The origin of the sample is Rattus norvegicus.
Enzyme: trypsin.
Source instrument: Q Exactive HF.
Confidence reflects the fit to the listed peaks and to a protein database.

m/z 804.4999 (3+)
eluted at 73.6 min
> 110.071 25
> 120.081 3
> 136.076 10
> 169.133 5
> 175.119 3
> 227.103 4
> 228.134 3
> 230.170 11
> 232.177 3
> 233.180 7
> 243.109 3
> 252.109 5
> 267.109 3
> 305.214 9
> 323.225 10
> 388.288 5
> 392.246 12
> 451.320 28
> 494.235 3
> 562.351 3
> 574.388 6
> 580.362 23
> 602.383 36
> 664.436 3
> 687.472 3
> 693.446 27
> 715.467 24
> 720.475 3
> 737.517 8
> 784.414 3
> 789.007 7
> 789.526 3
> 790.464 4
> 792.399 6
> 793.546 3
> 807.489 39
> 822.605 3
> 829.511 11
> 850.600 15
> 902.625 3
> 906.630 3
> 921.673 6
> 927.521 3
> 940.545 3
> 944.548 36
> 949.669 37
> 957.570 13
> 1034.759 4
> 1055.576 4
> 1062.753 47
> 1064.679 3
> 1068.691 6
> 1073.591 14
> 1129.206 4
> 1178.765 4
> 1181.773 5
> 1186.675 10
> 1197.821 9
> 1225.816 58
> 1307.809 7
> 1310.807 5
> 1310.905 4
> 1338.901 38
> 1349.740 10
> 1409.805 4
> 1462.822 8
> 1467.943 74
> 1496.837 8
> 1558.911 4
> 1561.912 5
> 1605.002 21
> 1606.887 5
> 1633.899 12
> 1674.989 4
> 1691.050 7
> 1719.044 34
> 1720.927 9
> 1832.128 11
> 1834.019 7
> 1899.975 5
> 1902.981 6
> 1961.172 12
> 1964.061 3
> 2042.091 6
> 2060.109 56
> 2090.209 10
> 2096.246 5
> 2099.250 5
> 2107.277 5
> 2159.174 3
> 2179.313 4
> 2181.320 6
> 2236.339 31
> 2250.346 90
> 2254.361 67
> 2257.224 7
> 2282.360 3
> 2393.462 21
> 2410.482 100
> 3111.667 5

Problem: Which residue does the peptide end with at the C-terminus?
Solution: K, that is, lysine.

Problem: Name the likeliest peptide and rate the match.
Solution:
- (+304.21)-K(+304.21)LVIYLEHNLEK(+304.21)	near certain, 99%

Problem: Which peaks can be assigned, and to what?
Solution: imm. H (110.071), imm. Y (136.076), int. NL (228.134), int. HN (252.109), int. EH (267.109), cleaved tag (305.214), y1 (451.320), int. LEHN (494.235), y2-H2O (562.351), y2 (580.362), y3 (693.446), b1 (737.517), y4-NH3 (790.464), y4 (807.489), a2 (822.605), b2 (850.600), a3 (921.673), y5-NH3 (927.521), y5 (944.548), b3 (949.669), a4 (1034.759), y6-H2O (1055.576), b4 (1062.753), y6 (1073.591), y7 (1186.675), a5 (1197.821), b5 (1225.816), a6 (1310.905), b6 (1338.901), y8 (1349.740), y9 (1462.822), b7 (1467.943), b8 (1605.002), y11 (1674.989), a9 (1691.050), b9 (1719.044), b10 (1832.128), b11 (1961.172)

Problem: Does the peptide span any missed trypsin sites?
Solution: n = 1; after K1.